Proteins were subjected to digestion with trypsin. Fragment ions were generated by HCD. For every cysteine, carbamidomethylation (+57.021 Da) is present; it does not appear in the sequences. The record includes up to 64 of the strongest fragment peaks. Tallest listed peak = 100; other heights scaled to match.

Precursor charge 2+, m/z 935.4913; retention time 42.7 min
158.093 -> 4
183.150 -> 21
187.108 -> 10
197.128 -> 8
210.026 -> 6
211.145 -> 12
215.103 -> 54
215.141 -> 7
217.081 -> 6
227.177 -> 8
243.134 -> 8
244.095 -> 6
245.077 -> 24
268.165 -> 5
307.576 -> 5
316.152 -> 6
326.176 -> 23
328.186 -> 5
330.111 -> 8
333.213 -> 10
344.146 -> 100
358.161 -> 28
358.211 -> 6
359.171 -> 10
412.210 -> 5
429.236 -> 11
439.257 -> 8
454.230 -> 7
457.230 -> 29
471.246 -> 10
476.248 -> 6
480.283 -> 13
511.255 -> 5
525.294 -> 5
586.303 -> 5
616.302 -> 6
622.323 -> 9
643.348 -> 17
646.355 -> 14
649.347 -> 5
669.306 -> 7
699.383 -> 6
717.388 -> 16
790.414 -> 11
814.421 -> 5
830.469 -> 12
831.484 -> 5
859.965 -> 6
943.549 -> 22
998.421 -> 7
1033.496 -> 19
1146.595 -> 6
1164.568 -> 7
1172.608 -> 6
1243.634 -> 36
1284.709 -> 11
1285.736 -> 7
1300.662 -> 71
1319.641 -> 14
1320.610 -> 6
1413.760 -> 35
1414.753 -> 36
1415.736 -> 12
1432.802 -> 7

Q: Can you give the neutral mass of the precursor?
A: Mass (neutral) 1868.968 Da, computed as (m/z − 1.00728) × 2.

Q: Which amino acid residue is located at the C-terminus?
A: Lysine, i.e. K.

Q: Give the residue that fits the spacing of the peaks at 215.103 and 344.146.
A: Gap: 129.043 | Match: glutamate (E) | Residue mass: 129.043

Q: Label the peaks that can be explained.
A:
m/z 333.213: y3
m/z 480.283: y4
m/z 643.348: y5
m/z 790.414: y6
m/z 1033.496: y8
m/z 1146.595: y9
m/z 1243.634: y10
m/z 622.323: y10(2+)
m/z 1300.662: y11
m/z 1413.760: y12
m/z 215.103: b2
m/z 344.146: b3
m/z 457.230: b4
m/z 187.108: a2
m/z 316.152: a3
m/z 429.236: a4
m/z 183.150: int PI-CO
m/z 211.145: int PI
m/z 215.141: int EI-CO
m/z 217.081: int DE-CO
m/z 227.177: int IL
m/z 243.134: int EI
m/z 244.095: int NE
m/z 245.077: int DE
m/z 268.165: int LGP
m/z 358.161: int DEI
m/z 454.230: int PINE
m/z 471.246: int DEIL
m/z 1414.753: y12 iso1

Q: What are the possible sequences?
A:
- VDEILGPINEFYFSVK, probability 99%
Probable second peptide in the scan: IDPLFNNIIIAGINSQK (2+, m/z 935.53): b4 439.257, y4 476.248, y6 646.355, y7 717.388